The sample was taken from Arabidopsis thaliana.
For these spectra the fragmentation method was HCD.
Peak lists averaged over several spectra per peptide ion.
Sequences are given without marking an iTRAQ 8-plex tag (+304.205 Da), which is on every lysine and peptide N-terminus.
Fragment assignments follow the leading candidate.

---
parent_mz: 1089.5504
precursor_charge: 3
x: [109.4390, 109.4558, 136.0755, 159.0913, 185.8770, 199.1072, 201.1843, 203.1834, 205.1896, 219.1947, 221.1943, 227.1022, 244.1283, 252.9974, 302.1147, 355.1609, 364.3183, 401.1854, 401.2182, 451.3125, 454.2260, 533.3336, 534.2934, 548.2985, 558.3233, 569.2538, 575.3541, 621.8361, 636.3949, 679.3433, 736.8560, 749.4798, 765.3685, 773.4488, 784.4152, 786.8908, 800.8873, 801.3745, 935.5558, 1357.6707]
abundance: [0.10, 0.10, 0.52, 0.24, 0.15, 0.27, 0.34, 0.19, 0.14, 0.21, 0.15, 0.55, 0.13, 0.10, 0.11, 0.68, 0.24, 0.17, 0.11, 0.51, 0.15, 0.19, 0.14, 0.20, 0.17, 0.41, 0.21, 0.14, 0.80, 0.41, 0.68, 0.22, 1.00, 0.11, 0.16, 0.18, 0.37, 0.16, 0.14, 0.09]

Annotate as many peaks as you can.
| m/z | ion |
|---|---|
| 451.3125 | y1 |
| 636.3949 | y3 |
| 749.4798 | y4 |
| 935.5558 | y5 |
| 575.3541 | b3 |
| 548.2985 | b7^2 |
| 621.8361 | b8^2 |
| 1357.6707 | b9 |
| 679.3433 | b9^2 |
| 736.8560 | b10^2 |
| 765.3685 | b11^2 |
| 800.8873 | b12^2 |
| 558.3233 | b3-NH3 |
| 784.4152 | b5-NH3 |
| 199.1072 | PE-CO internal |
| 227.1022 | PE internal |
| 302.1147 | DW internal |
| 355.1609 | PEQ internal |
| 401.1854 | VDW internal |
| 454.2260 | PEQV internal |
| 569.2538 | PEQVD internal |
| 136.0755 | immonium Y |
| 159.0913 | immonium W |

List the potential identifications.
GGRPEFFFDDGAYPEQVDWIGQK
Confidence in the match: confident

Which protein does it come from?
Uncharacterized protein At2g37660, chloroplastic (At2g37660, O80934), residues 164 to 186.

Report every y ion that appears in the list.
y1, y3, y4 and y5.